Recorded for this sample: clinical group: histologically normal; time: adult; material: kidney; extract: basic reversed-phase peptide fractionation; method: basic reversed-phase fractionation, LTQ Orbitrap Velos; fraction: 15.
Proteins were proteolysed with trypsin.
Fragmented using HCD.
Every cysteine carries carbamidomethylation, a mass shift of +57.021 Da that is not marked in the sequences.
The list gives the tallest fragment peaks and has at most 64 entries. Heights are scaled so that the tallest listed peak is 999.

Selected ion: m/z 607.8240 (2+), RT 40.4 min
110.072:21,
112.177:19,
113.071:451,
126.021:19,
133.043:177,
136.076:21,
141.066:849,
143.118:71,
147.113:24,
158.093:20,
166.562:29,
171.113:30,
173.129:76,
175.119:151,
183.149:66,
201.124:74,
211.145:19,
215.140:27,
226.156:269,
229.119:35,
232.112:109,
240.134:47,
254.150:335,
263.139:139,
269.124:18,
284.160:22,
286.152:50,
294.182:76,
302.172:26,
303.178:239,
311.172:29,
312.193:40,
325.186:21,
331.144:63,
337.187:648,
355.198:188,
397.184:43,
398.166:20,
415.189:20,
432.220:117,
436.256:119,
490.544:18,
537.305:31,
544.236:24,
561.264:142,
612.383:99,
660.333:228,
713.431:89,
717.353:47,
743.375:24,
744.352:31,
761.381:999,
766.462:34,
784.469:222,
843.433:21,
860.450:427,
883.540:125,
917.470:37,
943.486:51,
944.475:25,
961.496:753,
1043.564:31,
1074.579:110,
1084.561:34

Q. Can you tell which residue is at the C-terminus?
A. R = arginine.

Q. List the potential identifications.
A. (+43.01)-PITVTVEEQR (99%)

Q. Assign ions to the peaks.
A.
a1: 113.071
b1: 141.066
y1-NH3: 158.093
internal TV-CO: 173.129
y1: 175.119
internal TV: 201.124
internal IT: 215.140
a2: 226.156
internal VE: 229.119
b2: 254.150
internal TVT-H2O: 284.160
y2-NH3: 286.152
internal TVT: 302.172
y2: 303.178
b3-H2O: 337.187
b3: 355.198
y3: 432.220
b4-H2O: 436.256
b5-H2O: 537.305
y4-NH3: 544.236
y4: 561.264
y5: 660.333
y6-H2O: 743.375
y6-NH3: 744.352
y6: 761.381
y7: 860.450
y8-H2O: 943.486
y8-NH3: 944.475
y8: 961.496
y9: 1074.579